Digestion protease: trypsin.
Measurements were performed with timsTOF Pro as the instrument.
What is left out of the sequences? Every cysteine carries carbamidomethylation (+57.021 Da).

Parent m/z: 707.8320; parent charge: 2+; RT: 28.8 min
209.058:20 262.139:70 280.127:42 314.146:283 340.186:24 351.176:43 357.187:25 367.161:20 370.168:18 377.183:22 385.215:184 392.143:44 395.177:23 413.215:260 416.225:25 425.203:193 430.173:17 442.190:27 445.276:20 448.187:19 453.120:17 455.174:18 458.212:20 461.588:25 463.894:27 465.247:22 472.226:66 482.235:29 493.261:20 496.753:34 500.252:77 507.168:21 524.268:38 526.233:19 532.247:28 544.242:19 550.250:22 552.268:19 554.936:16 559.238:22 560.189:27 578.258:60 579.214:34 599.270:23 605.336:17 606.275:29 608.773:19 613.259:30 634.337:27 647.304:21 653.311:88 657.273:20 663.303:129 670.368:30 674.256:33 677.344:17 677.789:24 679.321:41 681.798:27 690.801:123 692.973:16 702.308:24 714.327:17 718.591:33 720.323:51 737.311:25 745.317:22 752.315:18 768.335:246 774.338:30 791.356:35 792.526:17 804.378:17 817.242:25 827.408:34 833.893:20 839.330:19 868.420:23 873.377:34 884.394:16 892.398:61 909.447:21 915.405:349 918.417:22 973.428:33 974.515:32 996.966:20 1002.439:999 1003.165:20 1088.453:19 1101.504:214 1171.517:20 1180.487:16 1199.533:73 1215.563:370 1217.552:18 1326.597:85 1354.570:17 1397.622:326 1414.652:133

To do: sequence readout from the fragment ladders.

Given a precursor m/z of 707.8320 and a charge of 2+, the neutral mass equals 1413.649 Da.

Series: y; read from: C-terminus; start: water plus a proton (19.018):
y2 262.139: +243.121 = possibly D + K, or R + S (order not shown)
y3 425.203: +163.064 = Y
y4 524.268: +99.065 = V
y5 653.311: +129.043 = E
y6 768.335: +115.024 = D
y7 915.405: +147.070 = F
y8 1002.439: +87.034 = S
y9 1101.504: +99.065 = V
y10 1215.563: +114.059 = N
From the end of the y ladder to the whole peptide (MH+): 199.09 = possibly A + Q (order not shown)

b series (read from the N-terminus; start 1.007, a proton):
b? 314.146: +313.139 = a stretch of undetermined residues
b? 413.215: +99.069 = V
b? 500.252: +87.037 = S
b? 647.304: +147.052 = F

The steps fix <gap 199.09>NVSFDEVY<gap 243.121>, where a mass stands for residues that they leave open.

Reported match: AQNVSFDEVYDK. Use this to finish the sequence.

199.09 = AQ (calculated 199.096)
243.121 = DK (calculated 243.122)
Peptide mass: 1413.641 Da (calculated).

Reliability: 0.99
Peaks accounted for:
mz,ion
262.14,y2
314.15,b3
392.14,int. FDE
413.22,b4
425.20,y3
458.21,y7++
482.24,b5-H2O
500.25,b5
524.27,y4
599.27,y10-H2O++
647.30,b6
653.31,y5
663.30,y11-H2O++
745.32,b7-NH3
768.34,y6
873.38,b8-H2O
915.41,y7
973.43,b9-NH3
1002.44,y8
1101.50,y9
1215.56,y10
1326.60,y11-NH3
1414.65,p